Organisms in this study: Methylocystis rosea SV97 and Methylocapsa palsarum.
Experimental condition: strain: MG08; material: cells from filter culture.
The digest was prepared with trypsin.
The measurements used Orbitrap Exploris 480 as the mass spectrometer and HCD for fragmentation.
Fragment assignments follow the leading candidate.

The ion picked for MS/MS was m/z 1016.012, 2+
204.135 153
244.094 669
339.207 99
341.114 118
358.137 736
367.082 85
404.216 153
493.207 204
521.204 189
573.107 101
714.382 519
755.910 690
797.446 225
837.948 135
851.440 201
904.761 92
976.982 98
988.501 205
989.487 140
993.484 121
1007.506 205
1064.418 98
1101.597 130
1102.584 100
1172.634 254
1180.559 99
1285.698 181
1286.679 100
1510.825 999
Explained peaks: 204.135 y1+ | 404.216 y3+ | 714.382 y6+ | 851.440 y7+ | 988.501 y8+ | 1101.597 y9+ | 1172.634 y10+ | 1285.698 y11+ | 1510.825 y14+ | 755.910 y14++ | 244.094 b2+ | 358.137 b3+ | 521.204 b4+ | 1180.559 b11+ | 341.114 b3-NH3+ | 493.207 a4+ | 1007.506 precursor-NH3++ | 339.207 int(PGAI)
Proposed peptide: DQNYPGAIAIHHPNVAEK[Carbamidomethyl] (weak); else DQNYPGAIAIHHPNVAE[Carbamidomethyl]K (very weak)
Same sequence; the site is what is uncertain.
Observed mass: 2030.009 Da